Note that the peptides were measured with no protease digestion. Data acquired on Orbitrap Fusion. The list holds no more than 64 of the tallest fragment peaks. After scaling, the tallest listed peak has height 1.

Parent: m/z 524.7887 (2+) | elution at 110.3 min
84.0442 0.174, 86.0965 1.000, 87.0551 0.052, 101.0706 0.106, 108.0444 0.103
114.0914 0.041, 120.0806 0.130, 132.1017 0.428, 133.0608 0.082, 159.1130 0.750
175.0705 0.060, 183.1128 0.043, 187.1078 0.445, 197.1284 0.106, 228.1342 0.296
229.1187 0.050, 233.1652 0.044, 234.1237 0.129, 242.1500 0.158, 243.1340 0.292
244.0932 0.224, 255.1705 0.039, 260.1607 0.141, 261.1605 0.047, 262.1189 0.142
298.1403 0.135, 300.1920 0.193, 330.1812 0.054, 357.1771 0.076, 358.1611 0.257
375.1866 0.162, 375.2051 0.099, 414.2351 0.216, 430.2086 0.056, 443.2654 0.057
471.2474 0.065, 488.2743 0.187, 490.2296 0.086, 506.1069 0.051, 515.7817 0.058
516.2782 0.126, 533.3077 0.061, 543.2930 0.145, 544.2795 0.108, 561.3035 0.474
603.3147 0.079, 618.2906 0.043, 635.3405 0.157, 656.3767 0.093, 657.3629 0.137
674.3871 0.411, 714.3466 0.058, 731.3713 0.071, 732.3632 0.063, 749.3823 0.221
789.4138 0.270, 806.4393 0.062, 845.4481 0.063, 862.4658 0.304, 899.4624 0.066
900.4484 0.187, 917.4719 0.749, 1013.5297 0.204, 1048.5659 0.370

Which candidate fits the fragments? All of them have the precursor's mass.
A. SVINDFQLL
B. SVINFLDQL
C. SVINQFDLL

Best fit: B

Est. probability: 99%
Matched peaks: 86.0965 (imm. L/I), 159.1130 (a2+), 917.4719 (b8+), 561.3035 (b5+), 187.1078 (b2+), 132.1017 (y1+), 674.3871 (b6+), 1048.5659 (precursor+), 862.4658 (y7+), 228.1342 (IN internal), 243.1340 (y2-NH3+), 789.4138 (b7+), 358.1611 (y3-NH3+), 244.0932 (DQ internal), 749.3823 (y6+), 414.2351 (b4+), 300.1920 (b3+), 900.4484 (b8-NH3+), 488.2743 (y4+), 84.0442 (imm. Q-NH3), 375.1866 (y3+), 242.1500 (y2-H2O+), 635.3405 (y5+), 543.2930 (b5-H2O+), 262.1189 (NF internal), 260.1607 (y2+), 657.3629 (b6-NH3+), 120.0806 (imm. F), 234.1237 (NF-CO internal), 516.2782 (precursor-NH3++), 544.2795 (b5-NH3+), 101.0706 (imm. Q), 375.2051 (INF internal), 656.3767 (b6-H2O+), 490.2296 (NFLD internal), 357.1771 (y3-H2O+), 731.3713 (y6-H2O+), 899.4624 (b8-H2O+), 471.2474 (y4-NH3+), 732.3632 (y6-NH3+), 845.4481 (y7-NH3+), 533.3077 (a5+), 515.7817 (precursor-H2O++), 87.0551 (imm. N), 229.1187 (LD internal), 261.1605 (FL internal), 233.1652 (FL-CO internal), 114.0914 (y1-H2O+)